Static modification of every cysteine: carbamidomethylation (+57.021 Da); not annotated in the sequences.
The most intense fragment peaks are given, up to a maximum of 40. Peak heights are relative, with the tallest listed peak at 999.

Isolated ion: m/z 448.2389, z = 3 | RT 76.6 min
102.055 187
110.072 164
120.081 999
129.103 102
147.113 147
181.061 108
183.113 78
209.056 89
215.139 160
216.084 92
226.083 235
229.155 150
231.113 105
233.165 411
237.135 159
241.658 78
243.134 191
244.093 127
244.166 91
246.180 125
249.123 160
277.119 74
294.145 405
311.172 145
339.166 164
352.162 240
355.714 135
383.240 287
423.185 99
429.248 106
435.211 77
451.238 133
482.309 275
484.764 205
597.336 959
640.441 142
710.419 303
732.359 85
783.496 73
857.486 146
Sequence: ENLEFIDVHVK
Estimated probability: 99%
Mods: none
Calculated mass: 1341.6929 Da
Mass error: +1.5 ppm
Matched intensity: 73%
Cleavages seen: 8 of 10
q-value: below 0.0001
Protein match: Leukocyte elastase inhibitor A (Serpinb1a, Q9D154)
Measured neutral mass: 1341.695 Da
Explained peaks:
a1	102.055
imm(H)	110.072
imm(F)	120.081
y1-18	129.103
y1	147.113
internal LE-28	215.139
b2-18	226.083
y2-17	229.155
internal VH	237.135
y4(2+)	241.658
internal LE	243.134
b2	244.093
y2	246.180
internal EF-28	249.123
internal EF	277.119
b3-18	339.166
internal DVH	352.162
y6(2+)	355.714
y3	383.240
y7(2+)	429.248
y4	482.309
y8-18(2+)	484.764
y5	597.336
y6	710.419
y7	857.486

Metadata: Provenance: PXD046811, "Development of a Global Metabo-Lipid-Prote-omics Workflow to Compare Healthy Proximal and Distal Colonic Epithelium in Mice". This one is from Mus musculus. Conditions of this sample: genotype: wild type; health: healthy. The proteins underwent trypsin digestion. The instrument in this experiment was Q Exactive HF-X; ions were fragmented by HCD.